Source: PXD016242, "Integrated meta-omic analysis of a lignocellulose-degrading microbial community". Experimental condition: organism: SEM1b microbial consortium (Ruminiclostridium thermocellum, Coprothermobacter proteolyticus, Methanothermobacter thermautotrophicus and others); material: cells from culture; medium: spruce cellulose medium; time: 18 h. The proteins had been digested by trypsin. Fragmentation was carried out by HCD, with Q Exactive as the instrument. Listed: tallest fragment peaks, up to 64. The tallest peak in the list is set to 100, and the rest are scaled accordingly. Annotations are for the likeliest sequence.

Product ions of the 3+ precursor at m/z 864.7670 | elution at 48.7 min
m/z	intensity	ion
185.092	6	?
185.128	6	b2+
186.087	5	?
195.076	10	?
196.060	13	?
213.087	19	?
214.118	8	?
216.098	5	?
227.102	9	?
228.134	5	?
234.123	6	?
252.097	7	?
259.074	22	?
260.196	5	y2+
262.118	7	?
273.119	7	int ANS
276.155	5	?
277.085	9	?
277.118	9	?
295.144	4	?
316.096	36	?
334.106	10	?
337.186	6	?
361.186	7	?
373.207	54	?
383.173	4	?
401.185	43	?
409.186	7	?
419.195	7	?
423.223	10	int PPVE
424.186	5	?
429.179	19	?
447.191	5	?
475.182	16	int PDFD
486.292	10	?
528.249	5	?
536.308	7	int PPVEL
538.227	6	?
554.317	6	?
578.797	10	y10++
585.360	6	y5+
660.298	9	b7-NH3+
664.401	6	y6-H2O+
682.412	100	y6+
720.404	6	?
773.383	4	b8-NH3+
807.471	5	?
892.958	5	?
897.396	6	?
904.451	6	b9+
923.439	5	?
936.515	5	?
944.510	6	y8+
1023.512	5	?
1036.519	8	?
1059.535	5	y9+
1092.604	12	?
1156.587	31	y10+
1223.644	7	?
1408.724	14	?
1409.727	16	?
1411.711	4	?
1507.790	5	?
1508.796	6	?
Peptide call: IANSYGAINLSQGFPDFDPPVELK
Confidence: fairly high
Calculated mass: 2591.2908 Da; Precursor error: -4.5 ppm; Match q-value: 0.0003; Species: Acetivibrio thermocellus; Observed mass: 2591.279 Da; Residues whose order the peaks leave open: I1-A2, N3-N9, L10-F14, F17-D18, P20-E22, L23-K24